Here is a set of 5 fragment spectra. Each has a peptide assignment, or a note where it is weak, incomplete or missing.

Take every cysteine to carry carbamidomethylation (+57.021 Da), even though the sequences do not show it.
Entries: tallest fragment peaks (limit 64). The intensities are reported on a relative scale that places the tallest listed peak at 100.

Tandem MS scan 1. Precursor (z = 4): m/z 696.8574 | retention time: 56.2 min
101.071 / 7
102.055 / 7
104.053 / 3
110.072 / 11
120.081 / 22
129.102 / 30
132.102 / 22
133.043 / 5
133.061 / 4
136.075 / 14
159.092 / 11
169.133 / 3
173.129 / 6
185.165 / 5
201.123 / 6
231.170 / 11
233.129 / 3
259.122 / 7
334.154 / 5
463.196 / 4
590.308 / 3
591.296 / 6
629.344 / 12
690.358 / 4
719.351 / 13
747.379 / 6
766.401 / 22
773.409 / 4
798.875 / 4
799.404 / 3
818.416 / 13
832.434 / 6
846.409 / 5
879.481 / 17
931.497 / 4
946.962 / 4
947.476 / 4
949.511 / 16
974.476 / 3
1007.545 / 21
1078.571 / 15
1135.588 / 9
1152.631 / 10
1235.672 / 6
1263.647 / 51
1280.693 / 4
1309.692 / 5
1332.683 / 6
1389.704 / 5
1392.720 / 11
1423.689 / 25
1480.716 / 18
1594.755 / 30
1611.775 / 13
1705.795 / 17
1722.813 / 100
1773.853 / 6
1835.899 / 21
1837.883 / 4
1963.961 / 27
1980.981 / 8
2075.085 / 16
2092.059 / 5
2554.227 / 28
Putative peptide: MREIVHIQAGQCGNQIGAKFWEVI
Conf.: weak
Alternatives: MREIVHLQAGQCGNQIGAKFWEVI (weak)
Measured neutral mass: 2783.400 Da
Annotation, assuming the first: 1722.81: b15, 1263.65: b11, 1594.76: b14, 2554.23: b22, 1963.96: b18, 1423.69: b12, 120.08: immonium F, 132.10: y1, 766.40: b6, 1007.55: b8, 1835.90: b16, 1480.72: b13, 1705.80: b15-NH3, 879.48: b7, 949.51: y8, 1078.57: b9, 719.35: y19^3+, 629.34: b5, 110.07: immonium H, 231.17: y2, 159.09: immonium W, 1135.59: b10, 101.07: immonium Q, 102.06: immonium E, 1235.67: a11, 2092.06: b19, 133.04: immonium C(cam), 334.15: int. FW, 946.96: b17^2+, 463.20: int. FWE, 931.50: y8-H2O, 104.05: immonium M

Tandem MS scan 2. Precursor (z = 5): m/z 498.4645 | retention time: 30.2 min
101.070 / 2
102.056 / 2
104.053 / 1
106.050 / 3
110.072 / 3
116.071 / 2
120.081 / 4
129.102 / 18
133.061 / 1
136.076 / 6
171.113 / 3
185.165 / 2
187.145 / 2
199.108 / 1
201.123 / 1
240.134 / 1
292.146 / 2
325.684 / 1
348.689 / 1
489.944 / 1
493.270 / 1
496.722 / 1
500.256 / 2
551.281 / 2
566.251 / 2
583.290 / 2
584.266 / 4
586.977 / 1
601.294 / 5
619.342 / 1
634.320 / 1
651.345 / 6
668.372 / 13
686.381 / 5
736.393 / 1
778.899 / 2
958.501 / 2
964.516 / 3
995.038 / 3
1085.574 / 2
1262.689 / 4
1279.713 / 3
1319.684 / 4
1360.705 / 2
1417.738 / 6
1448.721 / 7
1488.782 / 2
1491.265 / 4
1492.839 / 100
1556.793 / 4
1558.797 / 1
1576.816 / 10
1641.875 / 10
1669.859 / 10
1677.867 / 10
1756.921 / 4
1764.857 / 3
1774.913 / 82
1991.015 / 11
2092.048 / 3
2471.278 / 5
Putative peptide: QEKNTLPTKETIEQEKRSEIS
Conf.: strong
Alternatives: none found
Monoisotopic mass: 2487.2817 Da | Mass error: +1.8 ppm | Intensity explained: 38% | Measured neutral mass: 2487.286 Da
Annotation: 1774.91: y15, 1677.87: y14, 1576.82: y13, 1448.72: y12, 651.35: y11-H2O^2+, 601.29: b5, 1319.68: y11, 1756.92: y15-H2O, 584.27: b5-NH3, 995.04: y17^2+, 106.05: y1, 102.06: immonium E, 583.29: b5-H2O, 292.15: b5-H2O^2+, 101.07: a1, 958.50: y8-H2O, 1558.80: y13-H2O, 348.69: b6-H2O^2+, 201.12: y2-H2O

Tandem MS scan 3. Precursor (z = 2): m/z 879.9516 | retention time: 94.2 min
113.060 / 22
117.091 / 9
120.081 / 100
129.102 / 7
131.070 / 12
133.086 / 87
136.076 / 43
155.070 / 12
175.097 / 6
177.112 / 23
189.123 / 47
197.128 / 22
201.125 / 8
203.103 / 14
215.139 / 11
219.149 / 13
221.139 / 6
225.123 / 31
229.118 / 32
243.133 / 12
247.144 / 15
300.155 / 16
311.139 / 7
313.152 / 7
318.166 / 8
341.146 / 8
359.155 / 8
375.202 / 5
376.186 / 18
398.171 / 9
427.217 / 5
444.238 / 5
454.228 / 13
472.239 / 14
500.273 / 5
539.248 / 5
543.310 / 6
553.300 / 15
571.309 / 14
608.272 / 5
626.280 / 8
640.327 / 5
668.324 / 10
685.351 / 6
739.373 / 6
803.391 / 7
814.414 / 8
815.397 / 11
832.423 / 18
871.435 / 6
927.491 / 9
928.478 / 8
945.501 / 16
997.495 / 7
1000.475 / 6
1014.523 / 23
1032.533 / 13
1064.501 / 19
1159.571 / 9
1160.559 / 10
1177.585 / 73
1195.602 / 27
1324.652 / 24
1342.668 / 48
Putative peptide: AGTELVNFLSYFVELG
Conf.: very strong
Alternatives: none found
Monoisotopic mass: 1757.8876 Da | Mass error: +0.6 ppm | Intensity explained: 70% | Measured neutral mass: 1757.889 Da
Annotation: 120.08: immonium F, 1177.59: b11-H2O, 1342.67: b12, 189.12: y2, 136.08: immonium Y, 229.12: int. VE, 225.12: int. EL-H2O, 1195.60: b11, 1324.65: b12-H2O, 1014.52: b10-H2O, 832.42: b8, 376.19: int. FVE, 300.16: y3-H2O, 945.50: b9, 247.14: int. FV, 553.30: b6-H2O, 472.24: b5, 571.31: b6, 219.15: int. FV-CO, 454.23: b5-H2O, 1032.53: b10, 243.13: int. EL, 815.40: b8-NH3, 215.14: int. EL-CO, 668.32: b7-NH3, 398.17: int. SYF, 927.49: y8, 341.15: b4-H2O, 318.17: y3, 814.41: y7, 201.13: int. LS, 928.48: b9-NH3, 359.16: b4, 311.14: int. YF, 685.35: b7, 871.44: p-NH3^2+, 543.31: a6, 539.25: int. YFVE, 375.20: int. NFL

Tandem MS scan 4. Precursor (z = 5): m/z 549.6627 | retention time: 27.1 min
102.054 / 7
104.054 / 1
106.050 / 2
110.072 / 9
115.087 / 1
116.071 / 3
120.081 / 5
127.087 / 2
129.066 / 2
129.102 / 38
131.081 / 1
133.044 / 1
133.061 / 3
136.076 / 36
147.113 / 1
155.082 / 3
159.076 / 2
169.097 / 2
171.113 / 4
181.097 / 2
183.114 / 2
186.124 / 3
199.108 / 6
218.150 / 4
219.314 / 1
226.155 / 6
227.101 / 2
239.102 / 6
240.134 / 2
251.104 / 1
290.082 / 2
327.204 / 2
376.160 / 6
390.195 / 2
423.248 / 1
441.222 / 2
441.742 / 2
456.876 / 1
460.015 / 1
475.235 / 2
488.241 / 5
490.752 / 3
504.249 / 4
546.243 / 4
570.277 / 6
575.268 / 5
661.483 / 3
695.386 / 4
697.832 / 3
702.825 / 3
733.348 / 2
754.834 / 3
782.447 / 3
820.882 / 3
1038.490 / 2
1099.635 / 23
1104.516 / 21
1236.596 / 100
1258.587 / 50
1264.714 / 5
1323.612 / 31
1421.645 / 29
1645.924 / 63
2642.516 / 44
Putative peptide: TPKCSKICEPGYSPTYKQDKHYG
Conf.: very strong
Alternatives: none found
Monoisotopic mass: 2743.2734 Da | Mass error: +1.3 ppm | Intensity explained: 59% | Measured neutral mass: 2743.277 Da
Annotation: 1236.60: y10, 1258.59: b11, 136.08: immonium Y, 1323.61: y11, 1421.65: b12, 1104.52: b9, 110.07: immonium H, 102.05: immonium E, 239.10: y2, 376.16: y3, 199.11: b2, 570.28: y9^2+, 226.16: int. PK, 488.24: b8^2+, 504.25: y4, 171.11: a2, 754.83: b13^2+, 155.08: int. PG, 702.83: b12-NH3^2+, 820.88: y14^2+, 327.20: b3, 733.35: int. PTYKQD, 1038.49: y8, 227.10: int. EP, 290.08: int. CE, 181.10: b2-H2O, 127.09: int. PG-CO, 133.04: immonium C(cam)

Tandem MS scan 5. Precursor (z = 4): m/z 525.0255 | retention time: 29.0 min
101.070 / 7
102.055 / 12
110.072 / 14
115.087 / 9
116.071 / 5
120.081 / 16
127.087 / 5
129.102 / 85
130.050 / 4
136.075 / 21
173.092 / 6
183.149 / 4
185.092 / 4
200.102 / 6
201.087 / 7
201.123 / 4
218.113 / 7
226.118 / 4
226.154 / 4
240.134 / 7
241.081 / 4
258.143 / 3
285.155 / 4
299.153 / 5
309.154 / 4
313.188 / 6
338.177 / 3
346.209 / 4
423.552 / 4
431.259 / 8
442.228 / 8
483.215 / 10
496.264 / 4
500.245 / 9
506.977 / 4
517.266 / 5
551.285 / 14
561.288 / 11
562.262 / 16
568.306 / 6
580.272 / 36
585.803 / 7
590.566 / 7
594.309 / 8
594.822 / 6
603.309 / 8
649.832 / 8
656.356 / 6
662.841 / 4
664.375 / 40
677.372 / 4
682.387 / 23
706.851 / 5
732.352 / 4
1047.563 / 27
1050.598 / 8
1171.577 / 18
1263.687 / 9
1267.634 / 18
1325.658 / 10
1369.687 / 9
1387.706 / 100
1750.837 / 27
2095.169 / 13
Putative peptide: QEKNPLPSKETIEQEKQA
Conf.: strong
Alternatives: none found
Monoisotopic mass: 2096.0750 Da | Mass error: -1.0 ppm | Intensity explained: 32% | Measured neutral mass: 2096.073 Da
Annotation: 1387.71: y12, 580.27: b5-NH3, 102.06: immonium E, 483.22: b4-NH3, 1369.69: y12-H2O, 500.25: b4, 603.31: y5, 442.23: int. PSKE, 101.07: a1, 201.09: y2-NH3, 218.11: y2, 200.10: y2-H2O, 313.19: int. PSK, 299.15: b5^2+, 346.21: y3, 732.35: y6, 185.09: b3-NH3^2+, 241.08: b2-NH3

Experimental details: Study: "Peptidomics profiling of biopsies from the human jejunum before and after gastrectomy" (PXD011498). Species: Homo sapiens. Biopsies were homogenised in 6 M guanidine HCl, proteins were precipitated with 80% acetonitrile, and peptides were cleaned by HLB micro-elution SPE, then reduced and alkylated. Nano/normal-flow LC-MS/MS ran on a Q Exactive Plus with data-dependent acquisition; peptides were identified in Peaks. The experiment did not involve protease digestion of the sample.